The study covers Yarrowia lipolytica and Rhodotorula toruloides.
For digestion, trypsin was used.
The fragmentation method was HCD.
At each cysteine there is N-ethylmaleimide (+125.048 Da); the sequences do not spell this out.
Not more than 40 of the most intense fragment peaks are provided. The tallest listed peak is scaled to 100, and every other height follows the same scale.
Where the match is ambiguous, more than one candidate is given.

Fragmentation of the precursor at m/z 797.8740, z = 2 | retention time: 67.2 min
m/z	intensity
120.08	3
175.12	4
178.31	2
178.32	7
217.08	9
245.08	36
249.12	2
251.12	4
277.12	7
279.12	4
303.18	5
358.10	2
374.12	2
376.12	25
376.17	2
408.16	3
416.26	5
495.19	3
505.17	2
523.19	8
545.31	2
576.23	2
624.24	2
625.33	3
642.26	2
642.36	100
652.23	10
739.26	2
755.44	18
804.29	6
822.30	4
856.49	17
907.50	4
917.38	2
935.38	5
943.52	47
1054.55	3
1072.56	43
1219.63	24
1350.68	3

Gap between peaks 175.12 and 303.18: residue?
The observed gap, 128.06, agrees with the residue mass of glutamine (Q), 128.06.

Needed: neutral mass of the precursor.
1593.733 Da, from (m/z − 1.00728) × 2.

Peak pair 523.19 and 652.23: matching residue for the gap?
Measured gap 129.04 versus residue mass 129.04: a match to glutamate (E).

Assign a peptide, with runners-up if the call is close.
DEMFESTIPEIQR
Match confidence: confident

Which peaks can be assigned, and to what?
120.08 imm F
175.12 y(1)
217.08 a(2)
245.08 b(2)
249.12 int FE-CO
251.12 int MF-CO
277.12 int FE
279.12 int MF
303.18 y(2)
358.10 b(3)-H2O
376.12 b(3)
408.16 int EMF
416.26 y(3)
495.19 a(4)
523.19 b(4)
545.31 y(4)
625.33 y(5)-NH3
642.36 y(5)
652.23 b(5)
739.26 b(6)
755.44 y(6)
822.30 b(7)-H2O
856.49 y(7)
935.38 b(8)-H2O
943.52 y(8)
1054.55 y(9)-H2O
1072.56 y(9)
1219.63 y(10)
1350.68 y(11)

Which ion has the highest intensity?
m/z 642.36 represents y(5), namely the last 5 residues (PEIQR), charge 1+.